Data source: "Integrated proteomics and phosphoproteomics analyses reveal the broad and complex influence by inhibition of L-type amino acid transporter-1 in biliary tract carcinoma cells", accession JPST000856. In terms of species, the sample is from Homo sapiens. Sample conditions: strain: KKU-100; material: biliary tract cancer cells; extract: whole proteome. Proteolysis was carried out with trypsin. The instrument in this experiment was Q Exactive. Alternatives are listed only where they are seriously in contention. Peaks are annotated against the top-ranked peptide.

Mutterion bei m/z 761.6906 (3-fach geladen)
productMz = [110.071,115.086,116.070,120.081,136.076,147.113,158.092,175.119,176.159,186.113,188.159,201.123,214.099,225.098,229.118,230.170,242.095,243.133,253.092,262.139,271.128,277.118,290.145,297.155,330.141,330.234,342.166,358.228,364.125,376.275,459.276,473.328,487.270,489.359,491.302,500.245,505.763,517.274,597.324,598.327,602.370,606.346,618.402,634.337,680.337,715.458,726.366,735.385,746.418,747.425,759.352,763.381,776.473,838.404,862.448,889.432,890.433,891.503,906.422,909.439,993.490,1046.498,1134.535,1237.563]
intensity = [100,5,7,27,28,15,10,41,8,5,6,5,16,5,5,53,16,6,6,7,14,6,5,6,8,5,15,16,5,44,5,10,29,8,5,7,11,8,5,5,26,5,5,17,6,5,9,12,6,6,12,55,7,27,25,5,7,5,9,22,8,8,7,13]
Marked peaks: 110.071 imm H; 120.081 imm F; 136.076 imm Y; 158.092 y1-NH3; 175.119 y1; 201.123 EV-CO internal; 225.098 DH-CO internal; 229.118 EV internal; 230.170 tag ion; 253.092 DH internal; 277.118 EF internal; 290.145 y2; 330.141 y3-NH3; 330.234 a1; 358.228 b1; 459.276 a2; 487.270 b2; 500.245 y5-NH3; 517.274 y5; 606.346 a3; 634.337 b3; 680.337 y6; 735.385 a4; 763.381 b4; 838.404 y8; 862.448 b5; 909.439 y9; 993.490 b6; 1046.498 y10; 1237.563 b8
Likeliest peptide: (tmt)-QEFEVMEDHAGTYGLGDR (prob. 0.99)
Chemical formula: C95[13C]4H148N25[15N]O34S
Error: +1.0 ppm
Explained intensity: 63%
Backbone bonds with an ion: 13 of 17
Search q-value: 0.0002
Observed mass: 2282.050 Da
Stretches of unproven order: E7-D8, G11-T12, G14-G16